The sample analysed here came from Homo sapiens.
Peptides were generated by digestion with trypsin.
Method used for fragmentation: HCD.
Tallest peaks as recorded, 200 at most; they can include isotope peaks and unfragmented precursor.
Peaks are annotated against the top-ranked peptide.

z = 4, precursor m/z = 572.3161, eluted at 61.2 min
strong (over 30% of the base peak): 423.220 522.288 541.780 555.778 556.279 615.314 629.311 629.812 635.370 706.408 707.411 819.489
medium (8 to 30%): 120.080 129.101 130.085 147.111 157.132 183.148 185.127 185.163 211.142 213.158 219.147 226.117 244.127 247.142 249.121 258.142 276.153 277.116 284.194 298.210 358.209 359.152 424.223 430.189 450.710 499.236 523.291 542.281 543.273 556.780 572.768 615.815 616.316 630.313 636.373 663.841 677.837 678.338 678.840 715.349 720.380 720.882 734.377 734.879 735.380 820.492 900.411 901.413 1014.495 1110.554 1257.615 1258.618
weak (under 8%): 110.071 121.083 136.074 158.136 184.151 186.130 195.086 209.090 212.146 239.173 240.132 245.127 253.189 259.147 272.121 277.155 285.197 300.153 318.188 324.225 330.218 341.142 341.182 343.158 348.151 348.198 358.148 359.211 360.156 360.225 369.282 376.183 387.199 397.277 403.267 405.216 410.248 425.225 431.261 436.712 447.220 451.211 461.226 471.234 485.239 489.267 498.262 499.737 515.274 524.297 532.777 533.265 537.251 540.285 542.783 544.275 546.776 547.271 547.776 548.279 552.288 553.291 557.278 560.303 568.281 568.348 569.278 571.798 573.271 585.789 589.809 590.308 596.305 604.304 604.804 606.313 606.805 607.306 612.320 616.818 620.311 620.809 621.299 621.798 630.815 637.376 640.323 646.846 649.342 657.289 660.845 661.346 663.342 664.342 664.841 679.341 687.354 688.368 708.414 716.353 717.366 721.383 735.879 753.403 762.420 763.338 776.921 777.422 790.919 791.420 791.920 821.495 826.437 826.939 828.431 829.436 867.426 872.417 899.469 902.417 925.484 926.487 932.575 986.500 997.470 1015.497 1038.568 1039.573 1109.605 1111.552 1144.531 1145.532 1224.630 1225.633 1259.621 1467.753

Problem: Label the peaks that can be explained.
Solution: y1 +K (147.111), y2 +E (276.153), y3 +F (423.220), y4 +V (522.288), y5 +L (635.370), y5++ (318.188), y6 +A (706.408), y7 +L (819.489), y7++ (410.248), y8 +L (932.575), b2 +DK (244.127), b3 +D (359.152), b4 +A (430.189), b5 +I (543.273), b8 +YGH (900.411), b8++ (450.710), b9 +P (997.470), b9++ (499.236), b10 +L (1110.554), b10++ (555.778), b11 +F (1257.615), b11++ (629.311), b12++ +P (677.837), b13 +L (1467.753), b13++ (734.377), b14++ +L (790.919), b15++ +A (826.437), y1-H2O (129.101), y1-NH3 (130.085), y2-H2O (258.142), b2-H2O (226.117), b3-H2O (341.142), b10-H2O++ (546.776), b11-H2O++ (620.311), a5 (515.274), a8 (872.417), int AI-CO (157.132), int PL-CO (183.148), int AI (185.127), int LV-CO (185.163), int GH (195.086), int PL (211.142), int LV (213.158), int VF-CO (219.147), int FP (245.127), int VF (247.142), int FE-CO (249.121), int FE (277.116), int ALV (284.194), int LLA (298.210), int DAI (300.153), int PLL (324.225), int HPL (348.198), int YGH (358.148), int PLF (358.209), int LVF (360.225), int VFE (376.183), int LALV (397.277), int ALVF (431.261), int IYGH (471.234), int LVFE (489.267), int PLFPL (568.348), H immonium (110.071), F immonium (120.080), Y immonium (136.074), F immonium M+1 (121.083), int AI-CO M+1 (158.136), int PL-CO M+1 (184.151), int AI M+1 (186.130), int PL M+1 (212.146), y2-H2O M+1 (259.147), y2 M+1 (277.155), int ALV M+1 (285.197), int PLF M+1 (359.211), b3 M+1 (360.156), y3 M+1 (424.223), y3 M+2 (425.225), b8++ M+1 (451.211), b9++ M+1 (499.737), y4 M+1 (523.291), y4 M+2 (524.297), b5 M+1 (544.275), b10++ M+1 (556.279), b10++ M+2 (556.780), b10++ M+3 (557.278), b11-H2O++ M+1 (620.809), b11++ M+1 (629.812), b11++ M+2 (630.313), b11++ M+3 (630.815), y5 M+1 (636.373), y5 M+2 (637.376), b12++ M+1 (678.338), b12++ M+2 (678.840), b12++ M+3 (679.341), y6 M+1 (707.411), y6 M+2 (708.414), b13++ M+1 (734.879), b13++ M+2 (735.380), b13++ M+3 (735.879), b14++ M+1 (791.420), b14++ M+2 (791.920), y7 M+1 (820.492), y7 M+2 (821.495), b15++ M+1 (826.939), b8 M+1 (901.413), b8 M+2 (902.417), b10 M+1 (1111.552), b11 M+1 (1258.618), b11 M+2 (1259.621)

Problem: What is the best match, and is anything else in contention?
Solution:
* DKDAIYGHPLFPLLALVFEK	0.99

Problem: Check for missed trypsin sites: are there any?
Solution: 1, after K2.